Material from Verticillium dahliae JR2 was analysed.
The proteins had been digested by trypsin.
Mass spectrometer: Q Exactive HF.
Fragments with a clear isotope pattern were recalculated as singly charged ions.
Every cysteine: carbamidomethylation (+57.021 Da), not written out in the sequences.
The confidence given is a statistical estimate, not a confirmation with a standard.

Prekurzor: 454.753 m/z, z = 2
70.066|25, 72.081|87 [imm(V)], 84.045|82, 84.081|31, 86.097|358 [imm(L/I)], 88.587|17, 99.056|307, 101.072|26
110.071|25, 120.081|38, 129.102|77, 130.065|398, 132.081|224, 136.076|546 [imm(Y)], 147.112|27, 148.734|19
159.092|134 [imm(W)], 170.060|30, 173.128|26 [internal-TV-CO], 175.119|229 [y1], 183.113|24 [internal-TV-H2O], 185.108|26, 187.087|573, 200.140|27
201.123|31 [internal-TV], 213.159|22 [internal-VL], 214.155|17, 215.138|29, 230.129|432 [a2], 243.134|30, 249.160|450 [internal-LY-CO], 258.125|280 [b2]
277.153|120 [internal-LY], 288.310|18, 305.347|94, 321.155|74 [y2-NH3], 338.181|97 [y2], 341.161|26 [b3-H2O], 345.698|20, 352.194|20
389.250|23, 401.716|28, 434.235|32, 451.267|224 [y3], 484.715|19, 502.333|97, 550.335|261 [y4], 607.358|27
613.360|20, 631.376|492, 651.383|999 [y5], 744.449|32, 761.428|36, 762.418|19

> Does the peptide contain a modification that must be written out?
Nope.

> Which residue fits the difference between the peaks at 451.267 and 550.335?
The two peaks differ by 99.068; this matches valine (V), residue mass 99.068.

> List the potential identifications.
AWTVLYR [0.98]

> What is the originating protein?
Large ribosomal subunit protein eL24-related N-terminal domain-containing protein (BJF96_g8782, A0AA44WEY4), residues 68 to 74 (other genes whose proteins hold it: 1).

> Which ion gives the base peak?
The signal at m/z 651.383 is annotated y5: the last 5 residues (TVLYR), charge 1+.

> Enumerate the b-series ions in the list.
b2.